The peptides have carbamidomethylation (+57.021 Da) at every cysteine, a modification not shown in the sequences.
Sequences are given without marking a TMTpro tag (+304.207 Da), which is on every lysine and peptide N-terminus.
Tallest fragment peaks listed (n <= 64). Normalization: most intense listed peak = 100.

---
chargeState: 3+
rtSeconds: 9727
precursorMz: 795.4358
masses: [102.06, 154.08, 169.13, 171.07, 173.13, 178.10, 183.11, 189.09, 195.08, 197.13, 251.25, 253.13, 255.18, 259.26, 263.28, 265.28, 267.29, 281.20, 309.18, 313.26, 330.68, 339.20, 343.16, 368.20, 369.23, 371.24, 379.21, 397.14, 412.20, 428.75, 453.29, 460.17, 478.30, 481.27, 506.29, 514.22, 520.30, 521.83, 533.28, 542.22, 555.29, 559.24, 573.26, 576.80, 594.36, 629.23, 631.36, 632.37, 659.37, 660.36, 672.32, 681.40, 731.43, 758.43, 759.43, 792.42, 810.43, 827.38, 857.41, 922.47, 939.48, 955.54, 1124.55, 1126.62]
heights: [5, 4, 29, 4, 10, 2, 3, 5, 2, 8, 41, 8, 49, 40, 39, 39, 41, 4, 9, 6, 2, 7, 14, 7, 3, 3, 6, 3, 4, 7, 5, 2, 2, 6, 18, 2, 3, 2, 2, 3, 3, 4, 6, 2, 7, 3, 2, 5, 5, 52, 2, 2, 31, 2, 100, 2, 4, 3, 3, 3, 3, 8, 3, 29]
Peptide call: GGSPGVPVNGLISEENVSLLAA - weak, 60% or other - weak, 40%
Peak labels: b3 = 506.29, b5 = 660.36, b6 = 759.43, b8 = 955.54, b10 = 1126.62, a3 = 478.30, a5 = 632.37, a6 = 731.43, internal-ENV = 343.16, internal-PVNGL = 481.27

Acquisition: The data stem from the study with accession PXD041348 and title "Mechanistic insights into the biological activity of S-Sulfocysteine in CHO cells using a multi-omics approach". In terms of species, the sample is from Cricetulus griseus. Recorded for this sample: run type: fraction series; strain: CHO-K1 GS; material: cells; extract: tryptic peptides, high pH reversed-phase fraction; fraction: fraction 3. Enzyme: trypsin. Spectrometer: timsTOF Pro.